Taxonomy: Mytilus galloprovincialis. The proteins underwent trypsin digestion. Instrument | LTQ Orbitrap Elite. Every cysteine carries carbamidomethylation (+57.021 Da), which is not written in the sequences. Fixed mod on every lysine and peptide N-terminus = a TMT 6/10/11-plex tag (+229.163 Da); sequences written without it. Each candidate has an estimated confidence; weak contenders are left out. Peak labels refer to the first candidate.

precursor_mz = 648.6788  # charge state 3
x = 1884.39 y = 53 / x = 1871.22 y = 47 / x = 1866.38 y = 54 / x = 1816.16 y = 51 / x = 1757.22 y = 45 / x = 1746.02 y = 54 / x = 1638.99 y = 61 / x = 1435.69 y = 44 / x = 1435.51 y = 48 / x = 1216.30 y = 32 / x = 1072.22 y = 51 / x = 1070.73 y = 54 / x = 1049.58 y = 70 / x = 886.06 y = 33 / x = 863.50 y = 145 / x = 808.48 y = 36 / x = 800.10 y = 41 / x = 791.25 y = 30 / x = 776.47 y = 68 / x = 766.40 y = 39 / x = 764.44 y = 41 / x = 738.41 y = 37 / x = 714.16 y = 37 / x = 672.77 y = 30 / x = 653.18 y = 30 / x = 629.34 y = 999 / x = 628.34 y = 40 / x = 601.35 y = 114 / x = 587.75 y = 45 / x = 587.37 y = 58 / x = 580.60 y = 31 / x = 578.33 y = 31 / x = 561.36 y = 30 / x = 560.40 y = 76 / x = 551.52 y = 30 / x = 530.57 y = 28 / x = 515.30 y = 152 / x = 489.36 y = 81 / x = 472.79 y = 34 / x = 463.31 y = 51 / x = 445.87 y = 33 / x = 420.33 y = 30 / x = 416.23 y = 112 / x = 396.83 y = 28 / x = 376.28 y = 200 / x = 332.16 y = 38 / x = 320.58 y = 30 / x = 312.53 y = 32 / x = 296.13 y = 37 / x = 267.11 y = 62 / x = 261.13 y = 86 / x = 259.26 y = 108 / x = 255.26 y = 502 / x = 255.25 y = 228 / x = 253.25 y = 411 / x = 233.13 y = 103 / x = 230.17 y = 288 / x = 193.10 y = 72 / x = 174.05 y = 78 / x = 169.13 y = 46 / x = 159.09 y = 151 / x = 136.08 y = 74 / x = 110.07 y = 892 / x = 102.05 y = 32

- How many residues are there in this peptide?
  Peptide length = 13 residues.

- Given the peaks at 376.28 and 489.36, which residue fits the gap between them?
  Gap 113.08: leucine or isoleucine (L/I), residue mass 113.08.

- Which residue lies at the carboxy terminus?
  Lysine, symbol K.

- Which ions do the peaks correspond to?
  102.05	imm E
110.07	imm H
159.09	imm W
230.17	intact tag
267.11	internal HE
376.28	y1
416.23	b2
489.36	y2
515.30	b3
560.40	y3
601.35	a4
629.34	b4
738.41	a5
766.40	b5
776.47	y5
863.50	y6
1049.58	y7

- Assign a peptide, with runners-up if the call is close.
  GEVNHEWSSEAIK, probability 99%

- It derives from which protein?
  VWFD domain-containing protein (MGAL_10B092382A, A0A8B6HNF8), residues 1434 to 1446.